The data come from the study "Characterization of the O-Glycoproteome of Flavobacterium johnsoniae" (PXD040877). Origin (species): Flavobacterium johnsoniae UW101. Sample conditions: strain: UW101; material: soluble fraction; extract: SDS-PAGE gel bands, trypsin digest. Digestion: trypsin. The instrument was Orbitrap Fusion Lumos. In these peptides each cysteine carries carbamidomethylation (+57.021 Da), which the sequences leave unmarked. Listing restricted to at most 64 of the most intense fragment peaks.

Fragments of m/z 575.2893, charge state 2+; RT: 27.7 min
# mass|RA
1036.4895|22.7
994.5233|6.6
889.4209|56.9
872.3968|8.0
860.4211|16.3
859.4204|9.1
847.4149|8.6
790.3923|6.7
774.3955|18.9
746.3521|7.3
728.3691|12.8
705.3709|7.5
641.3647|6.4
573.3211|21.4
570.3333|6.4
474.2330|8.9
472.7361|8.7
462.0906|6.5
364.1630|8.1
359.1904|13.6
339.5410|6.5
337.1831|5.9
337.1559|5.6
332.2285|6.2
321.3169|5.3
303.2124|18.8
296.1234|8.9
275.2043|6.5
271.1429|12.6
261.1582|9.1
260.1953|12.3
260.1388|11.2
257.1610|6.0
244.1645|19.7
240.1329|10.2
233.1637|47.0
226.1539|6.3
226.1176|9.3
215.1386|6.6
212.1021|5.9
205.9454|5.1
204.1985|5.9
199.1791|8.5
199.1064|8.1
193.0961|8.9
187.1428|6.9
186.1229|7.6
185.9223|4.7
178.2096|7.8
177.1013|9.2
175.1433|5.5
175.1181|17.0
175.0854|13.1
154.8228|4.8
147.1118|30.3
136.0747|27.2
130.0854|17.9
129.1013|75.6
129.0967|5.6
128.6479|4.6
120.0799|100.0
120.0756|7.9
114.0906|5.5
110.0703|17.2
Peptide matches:
* IFDNSPSEIK 99%
Calculated monoisotopic mass: 1148.5714 Da
Error: -6.4 ppm
Share of listed intensity explained: 47%
Measured neutral mass: 1148.564 Da
Residues the ladder does not order: N4-S5, P6-E8
Fragment assignments: 147.1118 -> y1; 260.1953 -> y2; 573.3211 -> y5; 774.3955 -> y7; 889.4209 -> y8; 1036.4895 -> y9; 261.1582 -> b2; 129.1013 -> y1-H2O; 130.0854 -> y1-NH3; 872.3968 -> y8-NH3; 233.1637 -> a2; 120.0799 -> immonium F